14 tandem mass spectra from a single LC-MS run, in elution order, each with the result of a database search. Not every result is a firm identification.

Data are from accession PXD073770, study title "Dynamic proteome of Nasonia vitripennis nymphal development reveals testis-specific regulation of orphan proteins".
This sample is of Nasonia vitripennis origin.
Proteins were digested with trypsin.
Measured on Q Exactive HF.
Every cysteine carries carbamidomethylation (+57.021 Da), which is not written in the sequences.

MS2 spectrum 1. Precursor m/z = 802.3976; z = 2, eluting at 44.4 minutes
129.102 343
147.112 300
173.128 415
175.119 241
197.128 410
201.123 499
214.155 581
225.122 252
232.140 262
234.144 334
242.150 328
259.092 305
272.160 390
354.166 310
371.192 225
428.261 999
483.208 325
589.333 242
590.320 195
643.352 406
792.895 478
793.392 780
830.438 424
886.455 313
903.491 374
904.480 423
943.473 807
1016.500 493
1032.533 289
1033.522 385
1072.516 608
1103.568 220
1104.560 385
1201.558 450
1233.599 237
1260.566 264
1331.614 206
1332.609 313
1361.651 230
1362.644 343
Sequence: QLEEAESQVN(deam)QLSK
Confidence: 65%
Other contenders: QLEEAESQ(deam)VNQLSK (20%); QLEEAESQVNQ(deam)LSK (10%)
Precursor neutral mass: 1602.781 Da
Fragment annotation (best match): 793.392 = precursor-H2O(2+), 214.155 = a2, 201.123 = internal LS, 1016.500 = y9-NH3, 904.480 = y8, 173.128 = internal LS-CO, 1033.522 = y9, 1104.560 = y10, 129.102 = y1-H2O, 1362.644 = y12, 234.144 = y2, 242.150 = b2, 483.208 = b4-NH3, 886.455 = y8-H2O, 354.166 = b3-NH3, 259.092 = internal EE, 147.112 = y1, 225.122 = b2-NH3, 1233.599 = y11, 371.192 = b3, 590.320 = y5

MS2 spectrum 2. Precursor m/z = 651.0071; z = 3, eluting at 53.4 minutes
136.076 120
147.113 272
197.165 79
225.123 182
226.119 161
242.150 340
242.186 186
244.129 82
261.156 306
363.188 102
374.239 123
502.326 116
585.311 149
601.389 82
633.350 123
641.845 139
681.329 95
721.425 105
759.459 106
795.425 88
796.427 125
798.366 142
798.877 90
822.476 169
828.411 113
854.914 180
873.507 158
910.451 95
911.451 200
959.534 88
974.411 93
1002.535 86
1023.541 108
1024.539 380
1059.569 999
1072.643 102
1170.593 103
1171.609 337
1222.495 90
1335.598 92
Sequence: LKIDNEDYHTSFILNK isolated at M+1
Confidence: 99%
Precursor neutral mass: 1949.999 Da (M+1 peak) | Stretches of unproven order: L1-K2, D4-D7, S11-I13
Fragment annotation: 261.156 = y2, 147.113 = y1, 242.186 = b2, 854.914 = y14(2+), 822.476 = y7, 798.366 = y13(2+), 374.239 = y3, 136.076 = immonium Y, 828.411 = b7, 721.425 = y6, 910.451 = y15-NH3(2+), 959.534 = y8, 244.129 = y2-NH3

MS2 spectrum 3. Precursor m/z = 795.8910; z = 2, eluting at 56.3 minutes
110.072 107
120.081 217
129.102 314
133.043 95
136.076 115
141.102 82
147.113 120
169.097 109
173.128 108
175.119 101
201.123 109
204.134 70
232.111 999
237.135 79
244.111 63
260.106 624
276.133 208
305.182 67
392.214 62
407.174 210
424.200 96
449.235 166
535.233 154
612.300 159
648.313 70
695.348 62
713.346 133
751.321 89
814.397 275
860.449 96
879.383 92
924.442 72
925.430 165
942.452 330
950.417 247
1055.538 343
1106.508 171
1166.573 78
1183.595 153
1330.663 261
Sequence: CVFQIQTTYGSTGK isolated at M+1
Confidence: 99%
Precursor neutral mass: 1589.767 Da (M+1 peak) | Stretches of unproven order: C1-V2
Fragment annotation: 232.111 = a2, 260.106 = b2, 1055.538 = y10, 942.452 = y9, 129.102 = y1-H2O, 814.397 = y8, 1330.663 = y12, 120.081 = immonium F, 407.174 = b3, 276.133 = internal FQ, 449.235 = y5, 925.430 = y9-NH3, 612.300 = y6, 535.233 = b4, 1183.595 = y11, 713.346 = y7, 147.113 = y1, 136.076 = immonium Y, 133.043 = a1, 1166.573 = y11-NH3, 924.442 = y9-H2O, 204.134 = y2, 648.313 = b5, 305.182 = y3, 392.214 = y4

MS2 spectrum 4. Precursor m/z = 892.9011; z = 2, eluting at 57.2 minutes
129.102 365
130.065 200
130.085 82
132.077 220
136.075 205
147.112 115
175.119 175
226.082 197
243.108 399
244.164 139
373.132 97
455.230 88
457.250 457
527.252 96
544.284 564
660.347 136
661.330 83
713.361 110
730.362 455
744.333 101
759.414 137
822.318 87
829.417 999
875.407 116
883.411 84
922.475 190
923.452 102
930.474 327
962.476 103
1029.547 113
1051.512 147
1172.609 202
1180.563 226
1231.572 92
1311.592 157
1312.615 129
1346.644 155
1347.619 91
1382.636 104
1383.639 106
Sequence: VDGEAMEEYVNSQGVR isolated at M+2
Confidence: 99%
Precursor neutral mass: 1783.788 Da (M+2 peak) | Stretches of unproven order: V1-E4, N11-V15
Fragment annotation: 1180.563 = y10, 136.075 = immonium Y, 922.475 = y8, 175.119 = y1, 1311.592 = y11, 1051.512 = y9, 759.414 = y7, 660.347 = y6, 1383.639 = y12 iso1, 1382.636 = y12

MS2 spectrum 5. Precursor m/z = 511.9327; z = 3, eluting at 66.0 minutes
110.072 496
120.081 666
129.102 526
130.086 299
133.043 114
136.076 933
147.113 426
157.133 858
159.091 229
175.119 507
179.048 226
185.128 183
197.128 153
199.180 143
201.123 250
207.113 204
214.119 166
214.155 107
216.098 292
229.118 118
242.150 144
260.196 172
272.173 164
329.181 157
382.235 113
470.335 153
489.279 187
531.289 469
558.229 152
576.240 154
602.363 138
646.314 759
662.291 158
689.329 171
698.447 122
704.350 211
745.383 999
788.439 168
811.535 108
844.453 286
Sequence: SQLSCIVVDNIER isolated at M+1
Confidence: 99%
Precursor neutral mass: 1532.776 Da (M+1 peak) | Stretches of unproven order: S1-Q2, S4-C5, N10-E12
Fragment annotation: 745.383 = y6, 646.314 = y5, 175.119 = y1, 531.289 = y4, 216.098 = b2, 844.453 = y7, 689.329 = b6, 329.181 = b3, 576.240 = b5, 558.229 = b5-H2O, 133.043 = immonium C(cam)

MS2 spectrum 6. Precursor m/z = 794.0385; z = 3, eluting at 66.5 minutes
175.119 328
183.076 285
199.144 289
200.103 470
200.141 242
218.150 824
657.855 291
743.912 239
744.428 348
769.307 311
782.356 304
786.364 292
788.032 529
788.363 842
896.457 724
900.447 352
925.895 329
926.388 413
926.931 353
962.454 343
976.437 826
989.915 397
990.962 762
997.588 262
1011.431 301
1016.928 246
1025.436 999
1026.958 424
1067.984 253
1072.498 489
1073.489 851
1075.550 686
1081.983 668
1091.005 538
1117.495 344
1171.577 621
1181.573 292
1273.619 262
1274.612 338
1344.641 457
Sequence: AQQELEEAEERADLAEQAIAK, carrying a potassium ion in place of a proton (+37.956 Da) at an undetermined site
Confidence: 90%
Precursor neutral mass: 2379.094 Da
Fragment annotation: 1025.436 = b18(2+), 1073.489 = b19-NH3(2+), 788.363 = precursor-NH3(3+), 218.150 = y2, 1081.983 = b19(2+), 1091.005 = y19(2+), 788.032 = precursor-H2O(3+), 200.103 = b2, 1026.958 = y18(2+), 926.388 = b16(2+) iso1, 989.915 = b17(2+), 1117.495 = b20(2+), 962.454 = y17(2+), 925.895 = b16(2+), 769.307 = b13(2+), 657.855 = y12(2+), 183.076 = b2-NH3, 1016.928 = b18-NH3(2+), 200.141 = y2-H2O

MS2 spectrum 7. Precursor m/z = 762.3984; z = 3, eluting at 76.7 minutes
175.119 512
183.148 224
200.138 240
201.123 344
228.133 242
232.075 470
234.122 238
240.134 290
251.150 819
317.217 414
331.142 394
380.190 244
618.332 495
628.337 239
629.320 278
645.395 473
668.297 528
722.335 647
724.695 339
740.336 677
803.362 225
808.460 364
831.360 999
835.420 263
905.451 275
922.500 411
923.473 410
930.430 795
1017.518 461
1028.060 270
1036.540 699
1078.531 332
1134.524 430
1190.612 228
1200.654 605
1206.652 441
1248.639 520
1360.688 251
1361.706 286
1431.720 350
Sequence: LHEEIDSVIGLDKLPEFSDK isolated at M+1
Confidence: 90%
Organism: Nasonia vitripennis | Precursor neutral mass: 2284.173 Da (M+1 peak) | Stretches of unproven order: L1-H2, E4-V8, G10-L11, D12-K13, P15-K20
Fragment annotation: 251.150 = b2, 1036.540 = b9, 722.335 = y6, 1248.639 = y11, 1017.518 = y18(2+), 1206.652 = b11, 1431.720 = b13-H2O, 1078.531 = y9, 1361.706 = y12, 905.451 = b8-H2O, 835.420 = y7, 380.190 = b3

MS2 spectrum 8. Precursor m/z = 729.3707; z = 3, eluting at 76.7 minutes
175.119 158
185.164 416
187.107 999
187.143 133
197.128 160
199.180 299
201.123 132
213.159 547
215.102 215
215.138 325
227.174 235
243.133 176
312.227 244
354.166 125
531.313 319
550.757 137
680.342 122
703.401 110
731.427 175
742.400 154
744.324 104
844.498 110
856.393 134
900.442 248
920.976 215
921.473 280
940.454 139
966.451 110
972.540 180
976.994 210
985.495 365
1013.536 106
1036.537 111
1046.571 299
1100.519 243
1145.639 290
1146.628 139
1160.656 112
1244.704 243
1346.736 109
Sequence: DVEDELHWLSEKEVLAGSK isolated at M+2
Confidence: 90%
Precursor neutral mass: 2185.090 Da (M+2 peak) | Stretches of unproven order: D1-V2, D4-L6, L9-K12, E13-K19
Fragment annotation: 187.107 = a2, 985.495 = y17(2+), 921.473 = y16(2+) iso1, 215.102 = b2, 920.976 = y16(2+), 976.994 = y17-NH3(2+), 742.400 = y13(2+), 1160.656 = y11, 703.401 = y7, 1346.736 = y12

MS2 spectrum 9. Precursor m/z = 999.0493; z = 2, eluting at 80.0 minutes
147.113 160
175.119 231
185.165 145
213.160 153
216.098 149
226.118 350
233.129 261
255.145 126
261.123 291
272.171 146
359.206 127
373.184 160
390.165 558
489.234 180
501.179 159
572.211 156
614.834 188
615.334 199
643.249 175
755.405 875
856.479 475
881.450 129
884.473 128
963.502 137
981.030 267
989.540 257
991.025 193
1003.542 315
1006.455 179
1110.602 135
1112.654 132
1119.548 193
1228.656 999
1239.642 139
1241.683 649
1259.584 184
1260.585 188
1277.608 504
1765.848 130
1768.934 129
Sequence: ARGEILDEIVNLSQVSPR isolated at M+1
Confidence: 90%
Precursor neutral mass: 1996.084 Da (M+1 peak) | Stretches of unproven order: A1-R2, E4-D7, I9-V15
Fragment annotation: 755.405 = b7, 1241.683 = y11, 856.479 = y15(2+), 989.540 = precursor-H2O(2+), 175.119 = y1, 272.171 = y2, 1112.654 = y10, 1768.934 = y16, 359.206 = y3, 255.145 = y2-NH3

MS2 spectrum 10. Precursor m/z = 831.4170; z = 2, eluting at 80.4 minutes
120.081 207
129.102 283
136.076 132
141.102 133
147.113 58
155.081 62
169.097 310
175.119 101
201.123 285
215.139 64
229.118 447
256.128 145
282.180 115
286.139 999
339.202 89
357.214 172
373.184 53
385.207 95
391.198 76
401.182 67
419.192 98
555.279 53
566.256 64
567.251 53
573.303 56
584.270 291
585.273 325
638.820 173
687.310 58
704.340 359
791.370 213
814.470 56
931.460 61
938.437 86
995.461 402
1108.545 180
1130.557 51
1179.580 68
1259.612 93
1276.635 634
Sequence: DLGVPAIGFSPMNNTK isolated at M+1
Confidence: 99%
Organism: Nasonia vitripennis | Precursor neutral mass: 1660.819 Da (M+1 peak) | Stretches of unproven order: D1-L2, P11-T15
Fragment annotation: 286.139 = b3, 1276.635 = y12, 229.118 = b2, 995.461 = y9, 704.340 = y6, 169.097 = internal PA, 201.123 = a2, 129.102 = y1-H2O, 791.370 = y7, 120.081 = immonium F, 1108.545 = y10, 638.820 = y12(2+), 357.214 = a4, 141.102 = internal PA-CO, 282.180 = internal PAI, 385.207 = b4, 1259.612 = y12-NH3, 339.202 = internal PAIG, 938.437 = y8, 1179.580 = y11, 147.113 = y1, 687.310 = y6-NH3, 573.303 = internal PAIGFS

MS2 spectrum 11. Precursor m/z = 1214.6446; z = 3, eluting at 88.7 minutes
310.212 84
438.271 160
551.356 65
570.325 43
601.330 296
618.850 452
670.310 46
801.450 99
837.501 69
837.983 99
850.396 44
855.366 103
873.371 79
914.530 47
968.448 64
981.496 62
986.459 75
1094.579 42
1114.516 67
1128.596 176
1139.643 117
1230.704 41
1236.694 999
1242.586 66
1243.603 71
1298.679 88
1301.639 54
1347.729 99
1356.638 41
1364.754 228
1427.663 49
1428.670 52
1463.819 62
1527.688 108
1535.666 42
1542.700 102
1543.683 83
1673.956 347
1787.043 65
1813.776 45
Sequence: ATYYCTILQQNADPTILPLVQPPQLSIPSLER isolated at M+2
Confidence: 98%
Organism: Nasonia vitripennis | Precursor neutral mass: 3640.912 Da (M+2 peak) | Stretches of unproven order: A1-L8, N11-A12, P14-I16, P18-L19, P23-Q24, S26-I27, P28-R32
Fragment annotation: 1236.694 = y11, 618.850 = y11(2+), 1673.956 = y15, 601.330 = y5, 1364.754 = y12, 438.271 = internal PLVQ, 1139.643 = y10, 855.366 = b7-H2O, 1542.700 = b13, 801.450 = y7, 1347.729 = y12-NH3, 310.212 = internal PLV, 986.459 = b8, 1114.516 = b9, 1242.586 = b10, 1787.043 = y16, 968.448 = b8-H2O, 1463.819 = y13, 1428.670 = b12 iso1, 1427.663 = b12, 914.530 = y8, 570.325 = y10(2+)

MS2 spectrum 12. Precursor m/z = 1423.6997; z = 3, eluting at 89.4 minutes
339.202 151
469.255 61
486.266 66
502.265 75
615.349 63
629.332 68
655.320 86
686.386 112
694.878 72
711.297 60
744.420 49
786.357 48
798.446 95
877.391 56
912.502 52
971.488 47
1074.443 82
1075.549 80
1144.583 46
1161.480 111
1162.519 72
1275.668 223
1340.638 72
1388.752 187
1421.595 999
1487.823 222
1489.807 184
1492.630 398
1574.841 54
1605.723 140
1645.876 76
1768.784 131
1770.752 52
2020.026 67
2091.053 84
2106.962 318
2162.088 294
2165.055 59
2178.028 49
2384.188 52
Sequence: RLTDAGAINYSIIVSATASDAAPLQYLAPYSGCAMGEFFR isolated at M+1
Confidence: 98%
Organism: Nasonia vitripennis | Precursor neutral mass: 4268.077 Da (M+1 peak) | Stretches of unproven order: R1-D4, A5-I8, S11-I12, T17-D20, P23-Q25, P29-Y30, G32-A34, G36-E37, F38-R40
Fragment annotation: 1421.595 = y12, 1492.630 = y13, 2106.962 = y18, 2162.088 = b22, 1275.668 = b12, 1487.823 = b14, 1388.752 = b13, 339.202 = internal PLQ, 1605.723 = y14, 1768.784 = y15, 686.386 = internal PLQYLA, 1161.480 = y10, 798.446 = b8, 655.320 = y5, 2091.053 = b21, 1074.443 = y9, 1075.549 = b10, 1645.876 = b16, 502.265 = internal PLQY, 694.878 = b13(2+), 629.332 = b12-H2O(2+), 2020.026 = b20, 486.266 = b4, 615.349 = internal PLQYL, 469.255 = y3, 711.297 = y12(2+), 1574.841 = b15, 912.502 = b9, 2178.028 = y19, 744.420 = b14(2+), 786.357 = y6, 1144.583 = b11-H2O

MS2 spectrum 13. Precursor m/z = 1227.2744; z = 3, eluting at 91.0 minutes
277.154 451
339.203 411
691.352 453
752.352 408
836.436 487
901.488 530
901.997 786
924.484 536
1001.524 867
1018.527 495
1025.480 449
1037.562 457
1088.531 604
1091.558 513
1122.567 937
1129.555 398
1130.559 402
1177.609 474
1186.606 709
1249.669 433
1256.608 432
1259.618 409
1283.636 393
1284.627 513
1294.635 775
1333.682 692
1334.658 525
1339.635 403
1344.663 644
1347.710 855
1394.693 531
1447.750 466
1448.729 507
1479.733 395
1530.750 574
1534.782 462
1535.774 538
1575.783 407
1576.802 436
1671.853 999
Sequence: LYFDLGLYQSFADYFYPQIFGGAPADSDKLQK isolated at M+2
Confidence: 60%
Precursor neutral mass: 3678.801 Da (M+2 peak)
Fragment annotation: 1671.853 = y16, 1001.524 = y9, 1186.606 = y12, 1333.682 = y13, 836.436 = y16(2+), 691.352 = b6-H2O, 277.154 = b2, 339.203 = internal PQI, 1130.559 = y20(2+)

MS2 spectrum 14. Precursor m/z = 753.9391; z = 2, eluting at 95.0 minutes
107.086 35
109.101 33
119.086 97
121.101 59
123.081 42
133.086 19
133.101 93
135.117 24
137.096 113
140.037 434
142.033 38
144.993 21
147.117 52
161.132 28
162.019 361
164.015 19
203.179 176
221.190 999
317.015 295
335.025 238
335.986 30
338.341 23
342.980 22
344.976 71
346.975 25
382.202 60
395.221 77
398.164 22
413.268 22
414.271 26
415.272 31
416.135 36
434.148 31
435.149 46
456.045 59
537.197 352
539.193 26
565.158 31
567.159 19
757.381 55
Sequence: KALTIFDDSRVIK isolated at M+1
Confidence: 30%
Precursor neutral mass: 1505.864 Da (M+1 peak)
Fragment annotation: 414.271 = b4